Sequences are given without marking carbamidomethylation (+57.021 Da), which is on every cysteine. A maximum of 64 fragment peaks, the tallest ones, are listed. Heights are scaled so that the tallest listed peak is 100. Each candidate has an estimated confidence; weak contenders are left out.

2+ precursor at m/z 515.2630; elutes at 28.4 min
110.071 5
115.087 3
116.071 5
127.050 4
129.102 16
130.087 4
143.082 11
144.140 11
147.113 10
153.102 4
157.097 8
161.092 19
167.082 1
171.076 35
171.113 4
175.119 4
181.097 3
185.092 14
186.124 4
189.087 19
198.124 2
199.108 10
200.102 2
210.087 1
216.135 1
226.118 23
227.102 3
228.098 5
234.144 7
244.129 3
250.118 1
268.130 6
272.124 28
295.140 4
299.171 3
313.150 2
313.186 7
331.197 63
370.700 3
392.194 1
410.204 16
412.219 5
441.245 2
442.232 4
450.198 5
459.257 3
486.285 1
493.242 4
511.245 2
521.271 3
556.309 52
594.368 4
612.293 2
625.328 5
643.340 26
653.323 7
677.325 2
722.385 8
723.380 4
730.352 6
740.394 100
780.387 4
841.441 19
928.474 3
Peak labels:
147.113  y1
234.144  y2
331.197  y3
459.257  y4
556.309  y5
643.340  y6
740.394  y7
370.700  y7^2
841.441  y8
928.474  y9
189.087  b2
129.102  y1-H2O
130.087  y1-NH3
216.135  y2-H2O
313.186  y3-H2O
441.245  y4-H2O
442.232  y4-NH3
625.328  y6-H2O
722.385  y7-H2O
412.219  y8-H2O^2
171.076  b2-H2O
272.124  b3-H2O
161.092  a2
157.097  internal PS-CO
167.082  internal PS-H2O
171.113  internal TP-CO
181.097  internal TP-H2O
185.092  internal PS
198.124  internal PQ-CO
199.108  internal TP
226.118  internal PQ
295.140  internal SPQ-H2O
313.150  internal SPQ
410.204  internal PSPQ
Candidate: TSTPSPQPSK
Probability: 99%
Other contenders: none found
Modified residues: none
Precursor mass error: -2.3 ppm
Bond coverage: 9 of 9
Protein match: Structural maintenance of chromosomes protein 5 (SMC5, Q8IY18)
Taxon: Homo sapiens
Residues whose order the peaks leave open: none

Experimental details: Sample species: Homo sapiens. Recorded for this sample: strain: HEK293T; material: cells; method: Q Exactive, data-dependent MS/MS. Proteins were cut into peptides with trypsin. Fragment ions were generated by HCD.